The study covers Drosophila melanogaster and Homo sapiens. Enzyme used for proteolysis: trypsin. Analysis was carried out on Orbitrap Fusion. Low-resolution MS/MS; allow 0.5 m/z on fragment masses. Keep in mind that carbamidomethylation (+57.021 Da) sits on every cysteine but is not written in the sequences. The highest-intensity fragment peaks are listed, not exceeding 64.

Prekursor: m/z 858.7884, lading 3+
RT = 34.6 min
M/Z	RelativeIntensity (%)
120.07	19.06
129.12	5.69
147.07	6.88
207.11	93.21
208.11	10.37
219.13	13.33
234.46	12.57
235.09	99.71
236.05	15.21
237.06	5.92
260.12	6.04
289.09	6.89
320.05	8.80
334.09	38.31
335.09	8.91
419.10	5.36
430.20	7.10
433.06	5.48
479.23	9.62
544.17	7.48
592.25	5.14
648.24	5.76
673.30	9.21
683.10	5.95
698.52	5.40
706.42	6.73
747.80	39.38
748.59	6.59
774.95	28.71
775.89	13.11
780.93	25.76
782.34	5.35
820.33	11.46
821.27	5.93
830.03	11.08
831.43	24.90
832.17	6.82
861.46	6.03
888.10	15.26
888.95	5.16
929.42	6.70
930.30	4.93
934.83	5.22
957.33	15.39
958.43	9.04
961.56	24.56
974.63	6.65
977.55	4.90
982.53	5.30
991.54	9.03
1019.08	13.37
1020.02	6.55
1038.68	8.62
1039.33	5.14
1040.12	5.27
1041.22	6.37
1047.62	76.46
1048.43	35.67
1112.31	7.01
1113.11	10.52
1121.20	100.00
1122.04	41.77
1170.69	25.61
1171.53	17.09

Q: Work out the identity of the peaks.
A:
* 1121.20 = y19^2
* 235.09 = b2
* 207.11 = a2
* 1047.62 = y18^2
* 747.80 = y19^3
* 334.09 = b3
* 774.95 = y13^2
* 780.93 = y20^3
* 1170.69 = y20^2
* 831.43 = y14^2
* 961.56 = y16^2
* 120.07 = imm. F
* 957.33 = y8
* 888.10 = y15^2
* 1019.08 = y17^2
* 820.33 = y7
* 830.03 = y21^3
* 479.23 = y8^2
* 673.30 = y6
* 958.43 = y8 M+1
* 1038.68 = y18-18^2
* 544.17 = y5
* 430.20 = y4
* 147.07 = y1
* 706.42 = y12^2
* 260.12 = y2
* 821.27 = y7 M+1
* 782.34 = b7-18

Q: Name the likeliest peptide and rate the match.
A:
#1 SFVFGDFLLHVQNIHFENGLLK	very high

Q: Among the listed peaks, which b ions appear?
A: b2 and b3.

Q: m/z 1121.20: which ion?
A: m/z 1121.20 is due to y19^2, that is, the last 19 residues (FGDFLLHVQNIHFENGLLK), charge 2+.

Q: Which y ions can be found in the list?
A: y1, y2, y4, y5, y6, y7, y8, y12, y13, y14, y15, y16, y17, y18, y19, y20 and y21.